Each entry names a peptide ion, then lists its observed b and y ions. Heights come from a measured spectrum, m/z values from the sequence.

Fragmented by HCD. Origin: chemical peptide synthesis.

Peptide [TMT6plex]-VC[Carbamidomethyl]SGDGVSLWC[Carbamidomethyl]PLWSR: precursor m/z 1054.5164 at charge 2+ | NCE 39
175.119 / 44.0 = y1
262.151 / 22.0 = y2
329.239 / 97.0 = b1
448.230 / 22.0 = y3
489.269 / 45.0 = b2
561.314 / 4.0 = y4
576.301 / 16.0 = b3
633.323 / 13.0 = b4
658.367 / 48.0 = y5
748.350 / 100.0 = b5
805.371 / 34.0 = b6
818.398 / 27.0 = y6
904.440 / 34.0 = b7
991.472 / 35.0 = b8
1004.477 / 15.0 = y7
1104.556 / 31.0 = b9
1117.561 / 7.0 = y8
1204.593 / 18.0 = y9
1290.635 / 15.0 = b10
1303.662 / 3.0 = y10
1360.683 / 68.0 = y11
1450.666 / 7.0 = b11
1532.731 / 5.0 = y13
1619.763 / 5.0 = y14
1779.794 / 5.0 = y15

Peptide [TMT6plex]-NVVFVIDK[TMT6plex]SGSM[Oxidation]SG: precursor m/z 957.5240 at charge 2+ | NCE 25
344.213 / 30.0 = b1
443.282 / 75.0 = b2
542.350 / 100.0 = b3
687.431 / 24.0 = b8++
689.418 / 43.0 = b4
730.948 / 34.0 = b9++
759.458 / 15.0 = b10++
788.487 / 51.0 = b5
802.974 / 20.0 = b11++
876.492 / 40.0 = b12++
898.450 / 90.0 = y7
901.571 / 41.0 = b6
920.008 / 53.0 = b13++
1013.477 / 31.0 = y8
1016.598 / 96.0 = b7
1126.561 / 32.0 = y9
1225.630 / 31.0 = y10
1372.698 / 32.0 = y11
1471.766 / 27.0 = y12
1570.835 / 10.0 = y13

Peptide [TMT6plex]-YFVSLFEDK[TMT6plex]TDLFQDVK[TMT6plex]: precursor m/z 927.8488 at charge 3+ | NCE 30
376.276 / 36.8 = y1
393.234 / 31.6 = b1
475.344 / 84.2 = y2
540.302 / 31.6 = b2
590.371 / 21.1 = y3
639.370 / 26.3 = b3
718.430 / 21.1 = y4
726.402 / 21.1 = b4
776.461 / 94.7 = y9++
794.445 / 15.8 = b9++
833.974 / 21.1 = y10++
839.486 / 15.8 = b5
844.969 / 10.5 = b10++
865.498 / 21.1 = y5
898.496 / 10.5 = y11++
902.482 / 100.0 = b11++
959.024 / 21.1 = b12++
972.030 / 15.8 = y12++
978.582 / 47.4 = y6
986.555 / 10.5 = b6
1028.572 / 15.8 = y13++
1032.558 / 21.1 = b13++
1072.088 / 36.8 = y14++
1093.609 / 10.5 = y7
1096.588 / 10.5 = b14++
1115.597 / 15.8 = b7
1121.622 / 21.1 = y15++
1154.101 / 84.2 = b15++
1194.657 / 15.8 = y8
1195.156 / 31.6 = y16++
1203.635 / 10.5 = b16++
1230.624 / 47.4 = b8

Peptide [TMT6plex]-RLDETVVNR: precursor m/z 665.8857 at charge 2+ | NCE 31
175.119 / 73.8 = y1
289.162 / 9.5 = y2
386.271 / 23.8 = b1
388.230 / 4.8 = y3
422.740 / 4.8 = b5++
472.274 / 21.4 = b6++
499.355 / 4.8 = b2
521.808 / 19.0 = b7++
578.830 / 26.2 = b8++
588.346 / 42.8 = y5
614.382 / 90.5 = b3
717.389 / 100.0 = y6
743.425 / 19.0 = b4
832.416 / 19.0 = y7
943.541 / 19.0 = b6
945.500 / 52.4 = y8
1042.609 / 23.8 = b7
1156.652 / 69.0 = b8

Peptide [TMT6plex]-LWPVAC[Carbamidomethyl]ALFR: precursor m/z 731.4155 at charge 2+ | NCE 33
175.119 / 23.0 = y1
322.187 / 3.0 = y2
343.254 / 100.0 = b1
435.271 / 1.0 = y3
467.252 / 3.0 = y8++
506.309 / 3.0 = y4
529.334 / 59.0 = b2
560.292 / 3.0 = y9++
626.386 / 1.0 = b3
666.339 / 3.0 = y5
725.455 / 6.0 = b4
737.376 / 5.0 = y6
796.492 / 6.0 = b5
836.445 / 4.0 = y7
933.497 / 55.0 = y8
956.523 / 2.0 = b6
1027.560 / 6.0 = b7
1119.577 / 27.0 = y9
1140.644 / 5.0 = b8
1287.712 / 3.0 = b9

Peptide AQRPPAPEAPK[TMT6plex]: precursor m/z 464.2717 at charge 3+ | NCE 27
200.103 / 5.0 = b2
237.168 / 67.0 = y2++
272.686 / 7.0 = y3++
275.658 / 2.0 = b5++
311.177 / 6.0 = b6++
356.204 / 6.0 = b3
359.703 / 11.0 = b7++
376.276 / 20.0 = y1
385.734 / 27.0 = y5++
424.225 / 22.0 = b8++
459.743 / 19.0 = b9++
473.328 / 100.0 = y2
518.305 / 4.0 = y8++
544.366 / 21.0 = y3
550.310 / 2.0 = b5
596.356 / 12.0 = y9++
621.347 / 54.0 = b6
673.408 / 8.0 = y4
770.461 / 4.0 = y5
847.442 / 14.0 = b8
918.479 / 14.0 = b9

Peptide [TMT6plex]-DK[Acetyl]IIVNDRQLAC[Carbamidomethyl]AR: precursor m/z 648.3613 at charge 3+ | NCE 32
175.119 / 31.0 = y1
246.156 / 7.0 = y2
258.155 / 5.0 = b2++
314.697 / 5.0 = b3++
345.197 / 19.0 = b1
371.239 / 6.0 = b4++
406.187 / 6.0 = y3
437.737 / 100.0 = y7++
477.224 / 15.0 = y4
495.251 / 8.0 = y8++
515.303 / 26.0 = b2
552.272 / 3.0 = y9++
590.308 / 17.0 = y5
601.807 / 5.0 = y10++
613.359 / 31.0 = b8++
628.387 / 57.0 = b3
658.349 / 14.0 = y11++
677.388 / 15.0 = b9++
714.891 / 9.0 = y12++
718.366 / 26.0 = y6
733.930 / 15.0 = b10++
741.471 / 36.0 = b4
769.449 / 27.0 = b11++
799.943 / 35.0 = y13++
840.539 / 11.0 = b5
849.464 / 22.0 = b12++
874.468 / 3.0 = y7
884.982 / 23.0 = b13++
954.582 / 3.0 = b6
1069.609 / 18.0 = b7

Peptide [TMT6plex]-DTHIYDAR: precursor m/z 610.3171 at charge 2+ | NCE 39
175.119 / 16.0 = y1
246.156 / 100.0 = y2
345.197 / 12.0 = b1
348.698 / 4.0 = b4++
361.183 / 1.0 = y3
446.245 / 9.0 = b2
487.743 / 9.0 = b6++
524.246 / 2.0 = y4
583.304 / 28.0 = b3
637.330 / 2.0 = y5
696.388 / 11.0 = b4
774.389 / 3.0 = y6
859.451 / 3.0 = b5
875.437 / 9.0 = y7
974.478 / 22.0 = b6
1045.515 / 2.0 = b7

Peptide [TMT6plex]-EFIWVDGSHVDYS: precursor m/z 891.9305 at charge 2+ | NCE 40
269.113 / 3.0 = y2
359.213 / 40.0 = b1
506.281 / 67.0 = b2
619.365 / 100.0 = b3
620.267 / 2.0 = y5
650.830 / 2.0 = b9++
757.878 / 3.0 = b11++
805.445 / 50.0 = b4
904.513 / 16.0 = b5
1019.540 / 21.0 = b6
1076.561 / 13.0 = b7
1163.593 / 14.0 = b8

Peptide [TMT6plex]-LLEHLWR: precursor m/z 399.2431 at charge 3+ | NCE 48
175.119 / 53.0 = y1
306.174 / 2.0 = y4++
343.254 / 100.0 = b1
361.198 / 24.0 = y2
456.338 / 28.0 = b2
474.282 / 15.0 = y3
585.381 / 9.0 = b3
611.341 / 2.0 = y4

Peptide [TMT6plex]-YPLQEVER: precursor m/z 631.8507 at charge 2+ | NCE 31
175.119 / 25.0 = y1
304.162 / 2.0 = y2
393.234 / 42.0 = b1
403.230 / 9.0 = y3
435.738 / 1.0 = y7++
532.273 / 1.0 = y4
603.370 / 10.0 = b3
660.331 / 4.0 = y5
731.429 / 11.0 = b4
773.415 / 3.0 = y6
860.472 / 31.0 = b5
870.468 / 100.0 = y7
959.540 / 12.0 = b6
1088.583 / 23.0 = b7

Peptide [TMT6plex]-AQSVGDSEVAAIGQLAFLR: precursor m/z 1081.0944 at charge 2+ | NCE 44
175.119 / 76.0 = y1
288.203 / 9.0 = y2
301.207 / 100.0 = b1
429.266 / 81.0 = b2
435.271 / 12.0 = y3
506.309 / 17.0 = y4
516.298 / 71.0 = b3
615.366 / 26.0 = b4
619.393 / 10.0 = y5
672.388 / 12.0 = b5
787.415 / 62.0 = b6
804.473 / 19.0 = y7
874.447 / 21.0 = b7
917.557 / 7.0 = y8
988.594 / 12.0 = y9
1003.489 / 80.0 = b8
1059.631 / 11.0 = y10
1102.558 / 21.0 = b9
1158.699 / 23.0 = y11
1173.595 / 23.0 = b10
1244.632 / 17.0 = b11
1374.774 / 34.0 = y13
1546.822 / 10.0 = y15

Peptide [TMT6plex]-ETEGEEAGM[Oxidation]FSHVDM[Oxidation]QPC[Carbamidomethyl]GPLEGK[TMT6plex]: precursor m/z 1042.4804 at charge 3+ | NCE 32
359.213 / 14.8 = b1
376.276 / 14.8 = y1
433.297 / 39.4 = y2
543.794 / 14.8 = y8++
562.340 / 18.0 = y3
589.303 / 11.5 = b3
646.325 / 4.9 = b4
772.477 / 26.2 = y5
775.367 / 13.1 = b5
775.835 / 19.7 = b12++
825.369 / 16.4 = b13++
829.498 / 24.6 = y6
856.919 / 8.2 = y13++
882.883 / 26.2 = b14++
900.435 / 4.9 = y14++
904.410 / 16.4 = b6
956.401 / 22.9 = b15++
975.447 / 19.7 = b7
1020.430 / 11.5 = b16++
1032.468 / 14.8 = b8
1086.582 / 100.0 = y8
1214.640 / 8.2 = y9
1326.572 / 8.2 = b10
1476.702 / 6.6 = y11